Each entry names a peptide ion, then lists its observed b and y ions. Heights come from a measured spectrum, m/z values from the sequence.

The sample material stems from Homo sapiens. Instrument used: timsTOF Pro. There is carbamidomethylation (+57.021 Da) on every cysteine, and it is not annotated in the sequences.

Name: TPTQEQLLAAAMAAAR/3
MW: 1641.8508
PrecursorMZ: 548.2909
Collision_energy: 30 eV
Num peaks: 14
388.230 271 y4
519.271 324 y5
557.257 380 b5
590.308 189 y6
661.345 387 y7
685.315 360 b6
732.382 999 y8
771.409 275 y15^2
798.399 271 b7
845.466 284 y9
911.483 291 b8
982.520 294 b9
1053.557 192 b10
1086.609 205 y11

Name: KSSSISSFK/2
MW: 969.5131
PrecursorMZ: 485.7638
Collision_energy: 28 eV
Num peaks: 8
381.213 941 y3
503.282 619 b5
581.329 297 y5
668.361 999 y6
677.346 387 b7
755.393 644 y7
824.415 632 b8
842.425 702 y8

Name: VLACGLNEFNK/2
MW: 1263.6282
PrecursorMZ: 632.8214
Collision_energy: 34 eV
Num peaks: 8
213.160 899 b2
537.267 571 y4
651.310 642 y5
764.394 86 y6
821.415 564 y7
981.446 571 y8
1052.483 999 y9
1165.567 542 y10